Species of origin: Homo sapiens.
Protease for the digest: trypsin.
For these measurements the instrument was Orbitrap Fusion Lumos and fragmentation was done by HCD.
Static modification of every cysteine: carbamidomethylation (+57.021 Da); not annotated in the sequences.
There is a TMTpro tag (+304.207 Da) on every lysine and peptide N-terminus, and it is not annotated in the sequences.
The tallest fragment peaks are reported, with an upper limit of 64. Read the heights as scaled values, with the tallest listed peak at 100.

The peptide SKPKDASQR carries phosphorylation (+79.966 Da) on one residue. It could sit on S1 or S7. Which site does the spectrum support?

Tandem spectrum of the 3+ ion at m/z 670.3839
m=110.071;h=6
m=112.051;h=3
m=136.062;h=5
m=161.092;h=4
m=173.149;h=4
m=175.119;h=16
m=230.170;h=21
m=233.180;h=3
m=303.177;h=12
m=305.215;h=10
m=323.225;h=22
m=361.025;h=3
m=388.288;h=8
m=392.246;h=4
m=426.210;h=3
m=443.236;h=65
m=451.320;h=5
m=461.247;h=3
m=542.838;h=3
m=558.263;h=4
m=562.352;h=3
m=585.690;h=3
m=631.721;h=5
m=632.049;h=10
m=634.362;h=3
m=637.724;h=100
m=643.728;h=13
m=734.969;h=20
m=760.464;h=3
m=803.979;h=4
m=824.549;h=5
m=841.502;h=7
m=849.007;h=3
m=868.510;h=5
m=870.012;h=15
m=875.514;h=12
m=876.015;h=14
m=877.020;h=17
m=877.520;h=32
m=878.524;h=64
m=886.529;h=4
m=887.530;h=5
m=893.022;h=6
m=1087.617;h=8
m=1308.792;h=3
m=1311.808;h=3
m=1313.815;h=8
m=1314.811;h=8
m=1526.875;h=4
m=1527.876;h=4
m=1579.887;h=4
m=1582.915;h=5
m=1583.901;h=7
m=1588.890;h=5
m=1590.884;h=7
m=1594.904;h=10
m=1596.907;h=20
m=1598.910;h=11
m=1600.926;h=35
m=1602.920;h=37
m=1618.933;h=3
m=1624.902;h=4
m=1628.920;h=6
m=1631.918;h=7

The signal assigned to b1+ at 392.246, b5++ at 734.969 and b2+ at 824.549 is compatible with S7 and not with S1. The modification is located at S7, i.e. SKPKDAS[+79.9663]QR.

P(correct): 99%
Fragment matches: y1+ at 175.119, y2+ at 303.177, intact tag at 305.215, b1+ at 392.246, y4-H3PO4+ at 443.236, y5-H3PO4+ at 558.263, parent-H3PO4+++ at 637.724, b5++ at 734.969, y8-H3PO4++ at 760.464, b2+ at 824.549, y7-H3PO4+ at 1087.617